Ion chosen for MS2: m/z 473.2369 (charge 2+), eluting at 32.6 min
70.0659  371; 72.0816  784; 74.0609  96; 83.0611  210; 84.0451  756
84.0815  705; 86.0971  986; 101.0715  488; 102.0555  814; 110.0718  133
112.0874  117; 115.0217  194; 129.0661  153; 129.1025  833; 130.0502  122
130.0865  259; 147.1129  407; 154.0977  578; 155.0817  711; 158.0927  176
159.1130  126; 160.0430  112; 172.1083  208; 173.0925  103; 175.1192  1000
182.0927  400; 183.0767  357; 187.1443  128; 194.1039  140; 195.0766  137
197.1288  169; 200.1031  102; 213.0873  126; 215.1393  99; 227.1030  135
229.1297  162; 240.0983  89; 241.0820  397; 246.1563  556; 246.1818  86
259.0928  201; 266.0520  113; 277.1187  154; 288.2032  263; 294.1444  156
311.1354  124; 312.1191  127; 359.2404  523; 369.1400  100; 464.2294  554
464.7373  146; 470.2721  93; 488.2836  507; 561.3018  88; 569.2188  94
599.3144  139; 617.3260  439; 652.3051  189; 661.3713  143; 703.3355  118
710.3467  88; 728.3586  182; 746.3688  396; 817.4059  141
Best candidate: QAEEEALR [more likely than not]; alternatively QAEEEIAR [less likely]
Observed mass: 944.459 Da
Peak annotations, taking the likeliest candidate: immonium E-H2O 84.0451, immonium L/I 86.0971, a(1) 101.0715, immonium E 102.0555, immonium R-NH3 112.0874, y(1)-NH3 158.0927, a(2) 172.1083, y(1) 175.1192, b(2)-H2O 182.0927, b(2)-NH3 183.0767, b(2) 200.1031, y(2) 288.2032, b(3)-H2O 311.1354, b(3)-NH3 312.1191, y(3) 359.2404, prec-H2O 2+ 464.2294, y(4)-H2O 470.2721, y(4) 488.2836, b(5)-H2O 569.2188, y(5)-H2O 599.3144, y(5) 617.3260, y(6)-H2O 728.3586, y(6) 746.3688, y(7) 817.4059

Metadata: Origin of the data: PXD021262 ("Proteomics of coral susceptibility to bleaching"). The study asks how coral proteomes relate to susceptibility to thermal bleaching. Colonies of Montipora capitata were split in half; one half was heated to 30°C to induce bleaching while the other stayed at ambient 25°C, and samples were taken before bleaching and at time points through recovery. The sample: organism: Montipora capitata; material: coral tissue and skeletal matrix. The proteins were cleaved with trypsin. Fragment spectra were generated by HCD and measured on Q Exactive.